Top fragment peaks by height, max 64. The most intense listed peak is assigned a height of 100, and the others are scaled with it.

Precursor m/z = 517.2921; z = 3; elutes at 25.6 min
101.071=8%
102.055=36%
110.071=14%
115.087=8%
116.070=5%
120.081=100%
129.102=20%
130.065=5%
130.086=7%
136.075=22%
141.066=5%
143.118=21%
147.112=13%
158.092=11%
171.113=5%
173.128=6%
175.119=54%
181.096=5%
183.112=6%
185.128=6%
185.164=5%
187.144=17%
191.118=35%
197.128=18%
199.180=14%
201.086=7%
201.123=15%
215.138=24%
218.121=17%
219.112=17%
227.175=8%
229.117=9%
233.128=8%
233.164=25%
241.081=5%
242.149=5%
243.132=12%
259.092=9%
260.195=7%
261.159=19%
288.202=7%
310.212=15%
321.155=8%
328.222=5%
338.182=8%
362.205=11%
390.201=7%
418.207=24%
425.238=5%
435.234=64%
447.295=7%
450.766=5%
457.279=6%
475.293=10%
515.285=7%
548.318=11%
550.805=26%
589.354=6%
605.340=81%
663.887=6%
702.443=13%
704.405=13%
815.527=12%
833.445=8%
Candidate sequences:
1. ITLFLEEVGLPYR: 99%
Formula: C74H116N16O20; Monoisotopic mass: 1548.8552 Da; Intensity explained: 70%; Backbone bonds with an ion: 10 of 12
Labelled peaks: 102.055 E immonium | 120.081 F immonium | 136.075 Y immonium | 143.118 int(GL-CO) | 158.092 y1-NH3 | 171.113 int(GL) | 175.119 y1 | 187.144 a2 | 197.128 b2-H2O | 201.123 int(EV-CO) | 215.138 b2 | 218.121 y3++ | 229.117 int(EV) | 233.164 int(LF-CO) | 241.081 int(EE-H2O) | 243.132 int(LE) | 259.092 int(EE) | 261.159 int(LF) | 310.212 b3-H2O | 321.155 y2-NH3 | 328.222 b3 | 338.182 y2 | 362.205 int(TLF) | 390.201 int(FLE) | 418.207 y3-NH3 | 435.234 y3 | 447.295 a4 | 457.279 b4-H2O | 475.293 b4 | 548.318 y4 | 605.340 y5 | 704.405 y6 | 833.445 y7

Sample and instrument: The peptides come from proteins digested with trypsin. Setup: Q Exactive HF, HCD.